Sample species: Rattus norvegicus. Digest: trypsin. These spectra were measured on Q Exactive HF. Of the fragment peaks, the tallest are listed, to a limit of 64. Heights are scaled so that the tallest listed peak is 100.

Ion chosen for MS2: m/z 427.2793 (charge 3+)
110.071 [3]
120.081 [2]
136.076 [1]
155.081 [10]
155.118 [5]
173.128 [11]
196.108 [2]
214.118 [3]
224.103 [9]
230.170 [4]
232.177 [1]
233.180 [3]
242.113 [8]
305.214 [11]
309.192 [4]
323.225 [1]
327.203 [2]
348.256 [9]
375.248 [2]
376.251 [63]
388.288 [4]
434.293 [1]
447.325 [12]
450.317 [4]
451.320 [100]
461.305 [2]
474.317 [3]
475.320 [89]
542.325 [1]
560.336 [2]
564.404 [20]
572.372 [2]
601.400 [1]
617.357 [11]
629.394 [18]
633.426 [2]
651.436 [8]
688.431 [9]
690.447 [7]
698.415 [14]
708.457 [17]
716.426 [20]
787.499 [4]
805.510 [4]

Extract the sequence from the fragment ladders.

The precursor's neutral mass is 1278.816 Da, given m/z 427.2793 and charge 3+.

The y ladder begins at 19.018 (water plus a proton) and is read from the C-terminus:
y1 451.320: +432.302 = K(+304.21)
y2 564.404: +113.084 = L/I
y3 651.436: +87.032 = S
y4 708.457: +57.021 = G
y5 805.510: +97.053 = P
From: last y ion; to: whole peptide (MH+); difference: 474.31 = a gap that could be A + V, or G + L/I, after taking off the terminal +304.21

b ladder from the N-terminus, baseline proton = 1.007:
b1 376.251: +375.244 = A with the terminal +304.21
b2 475.320: +99.069 = V
b3 572.372: +97.052 = P
b4 629.394: +57.022 = G
b5 716.426: +87.032 = S
The gap from the last b ion to the whole peptide (MH+, less water) is 545.39, which corresponds to a gap that could be K(+304.21) + L/I

Result: [+304.2071]-AVPGSIK[+304.2071], 1278.816 Da (calculated). The ladders do not distinguish L from I.

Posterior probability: 0.99
Fragment ions:
m/z 451.320: y1
m/z 564.404: y2
m/z 651.436: y3
m/z 708.457: y4
m/z 805.510: y5
m/z 376.251: b1
m/z 475.320: b2
m/z 572.372: b3
m/z 629.394: b4
m/z 716.426: b5
m/z 434.293: y1-NH3
m/z 633.426: y3-H2O
m/z 690.447: y4-H2O
m/z 787.499: y5-H2O
m/z 698.415: b5-H2O
m/z 348.256: a1
m/z 447.325: a2
m/z 601.400: a4
m/z 688.431: a5
m/z 155.081: PG internal
m/z 224.103: PGS-H2O internal
m/z 242.113: PGS internal
m/z 305.214: tag ion